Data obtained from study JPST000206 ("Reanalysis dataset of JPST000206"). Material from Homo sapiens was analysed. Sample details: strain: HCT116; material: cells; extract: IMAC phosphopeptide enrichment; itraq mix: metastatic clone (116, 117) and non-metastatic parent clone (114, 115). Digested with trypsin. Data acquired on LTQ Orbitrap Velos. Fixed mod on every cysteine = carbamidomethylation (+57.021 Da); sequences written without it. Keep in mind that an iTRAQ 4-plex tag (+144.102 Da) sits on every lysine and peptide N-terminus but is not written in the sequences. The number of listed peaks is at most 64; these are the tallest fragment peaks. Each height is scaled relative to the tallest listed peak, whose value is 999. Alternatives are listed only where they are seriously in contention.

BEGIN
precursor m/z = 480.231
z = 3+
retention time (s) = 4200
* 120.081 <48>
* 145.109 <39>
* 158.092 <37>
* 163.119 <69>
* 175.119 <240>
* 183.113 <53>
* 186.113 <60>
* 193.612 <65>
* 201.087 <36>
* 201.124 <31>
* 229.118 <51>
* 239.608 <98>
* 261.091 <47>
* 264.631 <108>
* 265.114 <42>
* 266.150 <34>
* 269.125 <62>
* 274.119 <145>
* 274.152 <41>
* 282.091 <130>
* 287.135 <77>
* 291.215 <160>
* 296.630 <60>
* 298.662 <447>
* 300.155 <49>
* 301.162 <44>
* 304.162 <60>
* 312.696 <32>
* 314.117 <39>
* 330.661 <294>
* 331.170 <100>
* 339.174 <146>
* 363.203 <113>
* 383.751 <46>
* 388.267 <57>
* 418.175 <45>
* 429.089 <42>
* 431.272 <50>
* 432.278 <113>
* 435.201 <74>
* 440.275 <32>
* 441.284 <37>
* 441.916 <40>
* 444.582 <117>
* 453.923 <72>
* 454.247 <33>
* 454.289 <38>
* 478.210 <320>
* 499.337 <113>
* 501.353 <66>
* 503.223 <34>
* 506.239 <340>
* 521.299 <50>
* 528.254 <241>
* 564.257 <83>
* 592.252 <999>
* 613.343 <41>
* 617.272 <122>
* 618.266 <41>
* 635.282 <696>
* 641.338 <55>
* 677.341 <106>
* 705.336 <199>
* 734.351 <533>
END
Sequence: EGM[+15.9949]NIVEAMER
Reliability: 99%
Also possible: -
Mods: oxidation on M3; Elemental formula: C55[13C]3H99N16[15N]O21S2; Monoisotopic mass: 1437.6714 Da; Share of listed intensity explained: 59%; Bonds covered: 10 of 10; Source protein: Peptidyl-prolyl cis-trans isomerase A (PPIA, P62937); Protein's organism: Homo sapiens; Order not shown by the fragments: none
Labelled peaks:
tag ion: 145.11
y1-NH3: 158.09
y1: 175.12
int. EA: 201.09
int. VE-CO: 201.12
int. VE: 229.12
int. ME: 261.09
b1: 274.15
y2-NH3: 287.14
int. VEA: 300.16
y2: 304.16
b2: 331.17
y3-NH3: 418.18
y3: 435.20
b3: 478.21
y4: 506.24
b4-CH4SO: 528.25
a4: 564.26
b4: 592.25
y5-H2O: 617.27
y5: 635.28
b5-CH4SO: 641.34
a5: 677.34
b5: 705.34
y6: 734.35